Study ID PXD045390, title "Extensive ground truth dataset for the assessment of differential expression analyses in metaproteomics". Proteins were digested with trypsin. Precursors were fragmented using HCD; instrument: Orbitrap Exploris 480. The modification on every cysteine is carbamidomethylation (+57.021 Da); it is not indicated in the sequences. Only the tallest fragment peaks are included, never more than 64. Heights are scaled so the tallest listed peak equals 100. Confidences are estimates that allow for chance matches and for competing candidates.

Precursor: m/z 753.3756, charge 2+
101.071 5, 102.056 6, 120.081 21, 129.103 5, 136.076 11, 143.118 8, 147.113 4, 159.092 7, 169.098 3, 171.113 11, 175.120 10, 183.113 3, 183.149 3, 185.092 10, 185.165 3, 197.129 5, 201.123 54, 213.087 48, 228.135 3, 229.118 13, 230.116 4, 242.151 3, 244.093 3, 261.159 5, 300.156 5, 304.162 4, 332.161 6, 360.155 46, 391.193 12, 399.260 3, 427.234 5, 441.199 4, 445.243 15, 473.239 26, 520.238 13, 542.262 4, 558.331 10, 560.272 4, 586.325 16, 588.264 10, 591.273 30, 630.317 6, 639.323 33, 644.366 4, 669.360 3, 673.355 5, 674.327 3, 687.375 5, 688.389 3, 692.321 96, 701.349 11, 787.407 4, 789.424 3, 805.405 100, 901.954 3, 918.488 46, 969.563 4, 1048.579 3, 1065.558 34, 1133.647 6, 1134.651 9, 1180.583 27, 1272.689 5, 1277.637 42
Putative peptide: DLPDFLLTAESER (prob. 0.99)
Mods: none | Formula: C66H104N16O24 | Mass error: -2.8 ppm | Bonds covered: 11 of 12 | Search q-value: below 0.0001 | Residues whose order the peaks leave open: D1-L2
Marked peaks: immonium E = 102.056, immonium F = 120.081, y1 = 175.120, PD-CO internal = 185.092, a2 = 201.123, PD internal = 213.087, b2 = 229.118, FL internal = 261.159, y2 = 304.162, PDF internal = 360.155, y3 = 391.193, LLTA internal = 399.260, b4 = 441.199, LPDF internal = 473.239, y4 = 520.238, a5 = 560.272, PDFLL internal = 586.325, b5 = 588.264, y5 = 591.273, y11-H2O++ = 630.317, y11++ = 639.323, a6 = 673.355, PDFLLT internal = 687.375, y6 = 692.321, b6 = 701.349, y7 = 805.405, y8 = 918.488, y9 = 1065.558, y10 = 1180.583, y11 = 1277.637